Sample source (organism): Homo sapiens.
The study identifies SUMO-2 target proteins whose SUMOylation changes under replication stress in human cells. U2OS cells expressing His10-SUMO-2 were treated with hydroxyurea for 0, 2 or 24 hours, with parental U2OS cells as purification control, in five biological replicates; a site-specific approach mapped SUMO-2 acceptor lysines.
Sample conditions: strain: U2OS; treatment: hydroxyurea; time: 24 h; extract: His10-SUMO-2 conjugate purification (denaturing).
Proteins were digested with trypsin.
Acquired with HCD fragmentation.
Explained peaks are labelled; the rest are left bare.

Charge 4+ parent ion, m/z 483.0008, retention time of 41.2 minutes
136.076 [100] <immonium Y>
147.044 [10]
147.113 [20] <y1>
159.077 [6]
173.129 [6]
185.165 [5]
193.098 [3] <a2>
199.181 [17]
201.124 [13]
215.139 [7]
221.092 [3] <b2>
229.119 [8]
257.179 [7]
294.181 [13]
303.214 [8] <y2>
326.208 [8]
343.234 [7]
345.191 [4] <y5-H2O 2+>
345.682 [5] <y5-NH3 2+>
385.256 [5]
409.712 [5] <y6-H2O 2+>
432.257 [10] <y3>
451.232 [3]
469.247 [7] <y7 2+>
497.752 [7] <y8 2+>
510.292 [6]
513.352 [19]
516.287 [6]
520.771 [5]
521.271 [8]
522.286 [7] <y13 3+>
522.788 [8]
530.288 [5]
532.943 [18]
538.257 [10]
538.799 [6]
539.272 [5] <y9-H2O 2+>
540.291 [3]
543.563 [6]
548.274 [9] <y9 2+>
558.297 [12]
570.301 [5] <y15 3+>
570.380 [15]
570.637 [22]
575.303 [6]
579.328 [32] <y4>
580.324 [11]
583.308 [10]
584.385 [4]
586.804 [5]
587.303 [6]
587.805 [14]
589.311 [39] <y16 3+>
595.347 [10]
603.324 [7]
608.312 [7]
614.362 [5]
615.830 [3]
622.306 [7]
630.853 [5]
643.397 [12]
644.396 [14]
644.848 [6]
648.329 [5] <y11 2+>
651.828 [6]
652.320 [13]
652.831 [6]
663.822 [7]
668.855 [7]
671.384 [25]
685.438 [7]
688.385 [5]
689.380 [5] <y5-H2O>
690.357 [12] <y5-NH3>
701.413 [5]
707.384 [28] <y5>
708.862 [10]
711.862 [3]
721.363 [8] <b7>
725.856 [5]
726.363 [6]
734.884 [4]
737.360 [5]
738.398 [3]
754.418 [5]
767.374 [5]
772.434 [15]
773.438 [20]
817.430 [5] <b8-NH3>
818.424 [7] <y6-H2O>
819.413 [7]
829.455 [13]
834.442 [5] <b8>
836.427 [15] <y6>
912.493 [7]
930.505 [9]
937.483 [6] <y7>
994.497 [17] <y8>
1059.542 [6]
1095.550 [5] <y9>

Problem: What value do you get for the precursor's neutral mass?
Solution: Multiplying (m/z − 1.00728) by 4 gives a neutral mass of 1927.974 Da.

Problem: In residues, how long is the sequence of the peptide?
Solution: Residue count: 17.

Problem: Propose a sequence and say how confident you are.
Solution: YGGSRLSITGTEQFERK (firm)

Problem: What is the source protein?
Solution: SMC5-SMC6 complex localization factor protein 2 (SLF2, Q8IX21), residues 76 to 92.

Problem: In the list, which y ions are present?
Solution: y1, y2, y3, y4, y5, y6, y7, y8, y9, y11, y13, y15 and y16.